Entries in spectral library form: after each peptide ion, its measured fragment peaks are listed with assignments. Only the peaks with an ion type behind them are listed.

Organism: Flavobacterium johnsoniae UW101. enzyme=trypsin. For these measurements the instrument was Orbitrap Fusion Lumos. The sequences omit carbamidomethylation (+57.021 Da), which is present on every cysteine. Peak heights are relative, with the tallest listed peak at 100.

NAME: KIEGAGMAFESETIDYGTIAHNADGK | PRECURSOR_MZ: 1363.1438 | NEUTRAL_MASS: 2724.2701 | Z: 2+
m/z;I;annotation
186.0879;11;NA internal
353.2181;19;b3-H2O+
371.2283;12;b3+
390.1997;14;y4+
394.1838;11;AHNA internal
438.1743;12;HNAD internal
471.2939;20;a5+
499.2883;25;b5+
504.2427;68;y5+
641.3018;91;y6+
659.3577;18;a7+
669.3425;20;b7-H2O+
687.3496;34;b7+
694.3235;12;y7-H2O+
712.3382;96;y7+
730.3927;22;a8+
758.3858;40;b8+
825.4218;21;y8+
905.4575;23;b9+
983.4929;39;y10+
1034.4987;48;b10+
1121.5339;22;b11+
1128.5486;14;y11-H2O+
1129.5291;17;y11-NH3+
1146.5576;100;y11+
1252.5842;15;b24-H2O++
1261.5824;81;y12+
1354.1433;14;precursor-H2O++
1354.6365;44;precursor-NH3++
1374.6538;42;y13+
1464.7009;22;b14+
1475.7164;32;y14+
1579.7355;53;b15+
1604.7548;14;y15+
1691.7782;24;y16+
1820.8268;17;y17+
1967.9006;24;y18+
END
Probability: 99%